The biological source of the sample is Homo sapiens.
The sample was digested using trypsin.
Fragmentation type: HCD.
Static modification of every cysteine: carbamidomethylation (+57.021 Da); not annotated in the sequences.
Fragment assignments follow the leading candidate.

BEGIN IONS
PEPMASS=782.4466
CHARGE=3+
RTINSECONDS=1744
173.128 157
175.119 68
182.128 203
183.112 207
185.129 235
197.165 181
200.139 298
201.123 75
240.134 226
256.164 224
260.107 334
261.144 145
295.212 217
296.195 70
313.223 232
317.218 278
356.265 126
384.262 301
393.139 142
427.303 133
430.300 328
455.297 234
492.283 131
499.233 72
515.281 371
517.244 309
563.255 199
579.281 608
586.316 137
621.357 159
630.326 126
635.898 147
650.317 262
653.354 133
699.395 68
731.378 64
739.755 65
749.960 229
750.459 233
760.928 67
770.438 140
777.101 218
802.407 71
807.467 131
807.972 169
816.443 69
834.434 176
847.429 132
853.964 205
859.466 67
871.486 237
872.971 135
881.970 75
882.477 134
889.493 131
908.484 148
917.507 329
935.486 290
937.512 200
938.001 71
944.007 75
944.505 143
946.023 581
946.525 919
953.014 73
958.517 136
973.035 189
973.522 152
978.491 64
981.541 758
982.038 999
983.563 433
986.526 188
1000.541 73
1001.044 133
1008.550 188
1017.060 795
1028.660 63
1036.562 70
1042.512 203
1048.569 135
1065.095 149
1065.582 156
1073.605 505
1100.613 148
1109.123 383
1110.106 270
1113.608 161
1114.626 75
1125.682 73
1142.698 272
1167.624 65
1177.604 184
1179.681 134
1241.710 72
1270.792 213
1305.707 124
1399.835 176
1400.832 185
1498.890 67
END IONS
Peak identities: 317.218 = y3 +GLK | 430.300 = y4 +L | 1028.660 = y9 | 1142.698 = y10 +N | 1270.792 = y11 +K | 635.898 = y11^2 | 1399.835 = y12 +E | 1498.890 = y13 +V | 749.960 = y13^2 | 807.467 = y14^2 +D | 917.507 = y16^2 +GY | 946.023 = y17^2 +G | 981.541 = y18^2 +A | 1017.060 = y19^2 +A | 1073.605 = y20^2 +L | 1109.123 = y21^2 +A | 200.139 = b2 +KA | 313.223 = b3 +L | 384.262 = b4 +A | 455.297 = b5 +A | 847.429 = b9 | 958.517 = b18^2 | 1125.682 = y10-NH3 | 937.512 = y17-NH3^2 | 973.035 = y18-NH3^2 | 1008.550 = y19-NH3^2 | 1065.095 = y20-NH3^2 | 1100.613 = y21-NH3^2 | 182.128 = b2-H2O | 183.112 = b2-NH3 | 295.212 = b3-H2O | 296.195 = b3-NH3 | 356.265 = a4 | 427.303 = a5 | 256.164 = internal ALA | 393.139 = internal GGYD | 750.459 = y13^2 M+1 | 807.972 = y14^2 M+1 | 946.525 = y17^2 M+1 | 982.038 = y18^2 M+1 | 1400.832 = y12 M+1
Rank 1: KALAAGGYDVEKNNSRIKLGLK
Chance of being right: 99%
Elemental formula: C103H177N31O31 | Theoretical neutral mass: 2344.3227 Da | Share of listed intensity explained: 55% | Backbone bonds with an ion: 14 of 21 | Neutral mass: 2344.318 Da | Order not fixed by the main ion series: G7-Y8, N14-K18, G20-K22